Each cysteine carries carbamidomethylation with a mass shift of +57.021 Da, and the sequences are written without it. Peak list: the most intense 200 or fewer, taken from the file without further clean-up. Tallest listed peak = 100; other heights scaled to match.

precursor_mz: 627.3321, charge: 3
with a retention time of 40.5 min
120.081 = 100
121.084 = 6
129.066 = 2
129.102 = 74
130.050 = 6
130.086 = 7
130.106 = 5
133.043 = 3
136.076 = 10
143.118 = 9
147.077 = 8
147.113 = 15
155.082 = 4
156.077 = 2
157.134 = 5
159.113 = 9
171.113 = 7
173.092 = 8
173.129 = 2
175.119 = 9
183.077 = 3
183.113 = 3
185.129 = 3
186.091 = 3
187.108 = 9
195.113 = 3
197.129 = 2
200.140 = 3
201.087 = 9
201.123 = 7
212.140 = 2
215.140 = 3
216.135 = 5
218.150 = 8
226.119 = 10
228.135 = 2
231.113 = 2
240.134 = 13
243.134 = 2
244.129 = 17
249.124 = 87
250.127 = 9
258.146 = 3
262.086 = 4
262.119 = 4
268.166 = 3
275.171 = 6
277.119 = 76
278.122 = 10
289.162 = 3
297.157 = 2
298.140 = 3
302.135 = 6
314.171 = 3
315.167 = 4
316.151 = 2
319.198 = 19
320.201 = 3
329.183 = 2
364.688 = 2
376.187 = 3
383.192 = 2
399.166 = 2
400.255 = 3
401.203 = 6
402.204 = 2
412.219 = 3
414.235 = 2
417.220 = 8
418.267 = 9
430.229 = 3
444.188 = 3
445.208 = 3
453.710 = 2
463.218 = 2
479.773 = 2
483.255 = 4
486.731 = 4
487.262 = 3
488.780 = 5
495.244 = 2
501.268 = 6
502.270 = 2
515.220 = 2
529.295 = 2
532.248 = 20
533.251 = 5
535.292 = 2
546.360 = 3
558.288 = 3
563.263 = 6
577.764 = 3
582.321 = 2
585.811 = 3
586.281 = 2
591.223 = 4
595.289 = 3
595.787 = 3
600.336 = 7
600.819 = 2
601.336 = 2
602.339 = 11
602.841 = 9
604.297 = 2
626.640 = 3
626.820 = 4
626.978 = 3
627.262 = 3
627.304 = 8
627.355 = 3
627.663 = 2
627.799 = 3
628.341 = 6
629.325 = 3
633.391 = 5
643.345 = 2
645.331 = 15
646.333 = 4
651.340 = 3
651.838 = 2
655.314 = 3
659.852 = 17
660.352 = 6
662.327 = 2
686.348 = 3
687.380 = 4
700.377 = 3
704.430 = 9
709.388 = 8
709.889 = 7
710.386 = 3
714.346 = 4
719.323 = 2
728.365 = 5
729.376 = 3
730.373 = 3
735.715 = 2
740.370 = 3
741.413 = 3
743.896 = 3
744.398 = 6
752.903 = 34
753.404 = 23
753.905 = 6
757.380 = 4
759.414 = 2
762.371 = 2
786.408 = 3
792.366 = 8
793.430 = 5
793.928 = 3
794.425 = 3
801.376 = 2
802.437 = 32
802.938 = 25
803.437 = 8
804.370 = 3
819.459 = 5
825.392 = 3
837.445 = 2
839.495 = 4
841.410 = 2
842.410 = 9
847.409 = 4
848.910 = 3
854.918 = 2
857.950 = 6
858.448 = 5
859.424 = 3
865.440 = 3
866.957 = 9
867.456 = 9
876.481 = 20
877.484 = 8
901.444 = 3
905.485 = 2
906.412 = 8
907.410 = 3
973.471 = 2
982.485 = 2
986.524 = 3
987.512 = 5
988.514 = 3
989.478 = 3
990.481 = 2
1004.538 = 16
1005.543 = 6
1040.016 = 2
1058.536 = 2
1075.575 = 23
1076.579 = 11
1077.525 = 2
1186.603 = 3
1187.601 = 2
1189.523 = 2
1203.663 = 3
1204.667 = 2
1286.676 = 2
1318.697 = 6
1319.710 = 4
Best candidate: FEVSVDKAQGDASKVTAK (confident)
PTMs: none
Mass error: +3.1 ppm
Explained intensity: 66%
Bond coverage: 17 of 17
From protein: Filamin-B (FLNB, O75369)
Order taken from the database: none
Annotation: [(120.081, "immonium F"), (121.084, "immonium F+i"), (129.102, "y1-H2O"), (130.086, "y1-NH3"), (130.106, "y1-H2O+i"), (147.113, "y1"), (155.082, "int(TA-H2O)"), (159.113, "int(VS-CO)"), (173.092, "int(TA)"), (187.108, "int(VS)"), (200.140, "y2-H2O"), (201.123, "y2-NH3"), (216.135, "int(SK)"), (218.150, "y2"), (244.129, "int(DK)"), (249.124, "a2"), (250.127, "a2+i"), (277.119, "b2"), (278.122, "b2+i"), (298.140, "int(EVS-H2O)"), (302.135, "int(SVD)"), (315.167, "int(DKA)"), (316.151, "int(EVS)"), (319.198, "y3"), (320.201, "y3+i"), (376.187, "b3"), (400.255, "y4-H2O"), (401.203, "int(VSVD)"), (402.204, "int(VSVD)+i"), (414.235, "int(VDKA)"), (418.267, "y4"), (430.229, "y9-NH3²⁺"), (445.208, "b4-H2O"), (463.218, "b4"), (502.270, "y15³⁺"), (535.292, "y16³⁺"), (546.360, "y5"), (602.339, "y12²⁺"), (602.841, "y12²⁺+i"), (633.391, "y6"), (651.340, "y13-NH3²⁺"), (651.838, "y13-NH3²⁺+i"), (659.852, "y13²⁺"), (660.352, "y13²⁺+i"), (700.377, "y14-H2O²⁺"), (704.430, "y7"), (709.388, "y14²⁺"), (709.889, "y14²⁺+i"), (710.386, "y14²⁺+2i"), (743.896, "y15-H2O²⁺"), (752.903, "y15²⁺"), (753.404, "y15²⁺+i"), (753.905, "y15²⁺+2i"), (793.430, "y16-H2O²⁺"), (793.928, "y16-H2O²⁺+i"), (794.425, "y16-H2O²⁺+2i"), (802.437, "y16²⁺"), (802.938, "y16²⁺+i"), (803.437, "y16²⁺+2i"), (819.459, "y8"), (857.950, "y17-H2O²⁺"), (858.448, "y17-H2O²⁺+i"), (859.424, "b8-NH3"), (866.957, "y17²⁺"), (867.456, "y17²⁺+i"), (876.481, "y9"), (877.484, "y9+i"), (986.524, "y10-H2O"), (987.512, "y10-NH3"), (988.514, "y10-NH3+i"), (1004.538, "y10"), (1005.543, "y10+i"), (1075.575, "y11"), (1076.579, "y11+i"), (1203.663, "y12"), (1204.667, "y12+i"), (1318.697, "y13"), (1319.710, "y13+i")]

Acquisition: Organism: Homo sapiens. Conditions of this sample: clinical group: histologically normal; time: fetal; material: gut; extract: basic reversed-phase peptide fractionation; method: basic reversed-phase fractionation, LTQ Orbitrap Elite; fraction: 01. Fragmentation technique: HCD.